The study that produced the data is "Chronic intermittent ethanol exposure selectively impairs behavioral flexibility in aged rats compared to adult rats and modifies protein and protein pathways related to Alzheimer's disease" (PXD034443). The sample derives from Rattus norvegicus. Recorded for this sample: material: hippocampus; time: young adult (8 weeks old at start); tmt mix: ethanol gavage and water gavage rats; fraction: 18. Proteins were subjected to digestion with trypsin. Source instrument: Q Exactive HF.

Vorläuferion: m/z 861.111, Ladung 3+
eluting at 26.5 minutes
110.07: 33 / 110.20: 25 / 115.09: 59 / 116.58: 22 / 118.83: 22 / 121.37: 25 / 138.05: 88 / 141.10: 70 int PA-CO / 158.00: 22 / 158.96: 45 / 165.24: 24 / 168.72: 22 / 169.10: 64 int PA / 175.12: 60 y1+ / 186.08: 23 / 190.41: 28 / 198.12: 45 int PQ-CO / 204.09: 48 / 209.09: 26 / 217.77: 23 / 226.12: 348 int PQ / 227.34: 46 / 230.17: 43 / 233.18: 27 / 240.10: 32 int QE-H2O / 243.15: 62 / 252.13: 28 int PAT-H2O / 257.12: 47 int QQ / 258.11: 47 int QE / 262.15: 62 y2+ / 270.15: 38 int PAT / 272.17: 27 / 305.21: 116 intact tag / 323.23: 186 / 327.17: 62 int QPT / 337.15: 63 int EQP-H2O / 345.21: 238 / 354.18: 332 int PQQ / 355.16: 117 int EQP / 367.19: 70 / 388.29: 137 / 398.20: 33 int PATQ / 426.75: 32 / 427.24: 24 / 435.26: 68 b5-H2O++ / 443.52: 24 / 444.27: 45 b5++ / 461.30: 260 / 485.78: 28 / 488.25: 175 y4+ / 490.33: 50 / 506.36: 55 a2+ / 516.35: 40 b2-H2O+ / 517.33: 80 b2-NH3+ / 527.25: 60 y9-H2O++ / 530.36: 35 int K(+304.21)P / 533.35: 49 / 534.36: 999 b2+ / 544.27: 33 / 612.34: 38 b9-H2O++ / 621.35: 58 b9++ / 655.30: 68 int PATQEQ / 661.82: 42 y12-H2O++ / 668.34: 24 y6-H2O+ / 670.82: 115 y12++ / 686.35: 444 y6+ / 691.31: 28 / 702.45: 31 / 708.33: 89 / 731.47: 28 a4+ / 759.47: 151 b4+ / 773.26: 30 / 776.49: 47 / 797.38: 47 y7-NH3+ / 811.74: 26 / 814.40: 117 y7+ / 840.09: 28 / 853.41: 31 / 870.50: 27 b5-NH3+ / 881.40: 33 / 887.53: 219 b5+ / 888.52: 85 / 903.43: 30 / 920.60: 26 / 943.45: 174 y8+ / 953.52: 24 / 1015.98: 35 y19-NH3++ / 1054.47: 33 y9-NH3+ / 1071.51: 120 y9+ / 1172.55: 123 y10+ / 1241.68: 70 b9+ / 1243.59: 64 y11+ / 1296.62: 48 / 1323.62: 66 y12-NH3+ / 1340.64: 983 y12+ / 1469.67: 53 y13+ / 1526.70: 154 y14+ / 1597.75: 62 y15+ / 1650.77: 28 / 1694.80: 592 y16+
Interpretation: TK(+304.21)PQQPAGEPATQEQPTPESR
Estimated confidence: near certain
Also possible: none in contention
Explained intensity: 74% | Cleavages seen: 16 of 20 | Protein: Rabphilin-3A (Rph3a, P47709) | Protein positions: 172-192 | Protein's organism: Rattus norvegicus | Observed mass: 2580.311 Da | Stretches of unproven order: T1-K2, P3-Q4, P16-T17, P18-E19